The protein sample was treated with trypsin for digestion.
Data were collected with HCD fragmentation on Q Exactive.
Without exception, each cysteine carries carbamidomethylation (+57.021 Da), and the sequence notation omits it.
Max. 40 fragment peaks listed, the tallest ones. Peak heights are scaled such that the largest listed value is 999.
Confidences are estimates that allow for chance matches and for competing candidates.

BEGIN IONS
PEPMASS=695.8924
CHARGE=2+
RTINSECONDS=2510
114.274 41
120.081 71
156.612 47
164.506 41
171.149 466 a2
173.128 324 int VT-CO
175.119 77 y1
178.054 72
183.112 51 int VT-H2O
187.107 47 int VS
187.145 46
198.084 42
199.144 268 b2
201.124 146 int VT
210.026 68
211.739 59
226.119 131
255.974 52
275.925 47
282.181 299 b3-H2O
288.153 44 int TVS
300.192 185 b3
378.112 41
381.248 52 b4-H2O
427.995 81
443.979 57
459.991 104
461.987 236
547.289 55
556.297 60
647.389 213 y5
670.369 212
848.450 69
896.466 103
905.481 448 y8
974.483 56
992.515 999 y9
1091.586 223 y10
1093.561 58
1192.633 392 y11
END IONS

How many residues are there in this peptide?
13 amino acid residues.

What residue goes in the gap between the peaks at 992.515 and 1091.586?
The observed gap, 99.071, agrees with the residue mass of valine (V), 99.068.

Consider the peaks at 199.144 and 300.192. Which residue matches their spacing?
Subtraction gives 101.048, which matches the residue mass of threonine (T) (101.048).

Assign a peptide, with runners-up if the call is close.
VVTVSGSNPYLVR 0.90

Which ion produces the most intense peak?
m/z 992.515 is labelled y9, which refers to the last 9 residues (SGSNPYLVR), charge 1+.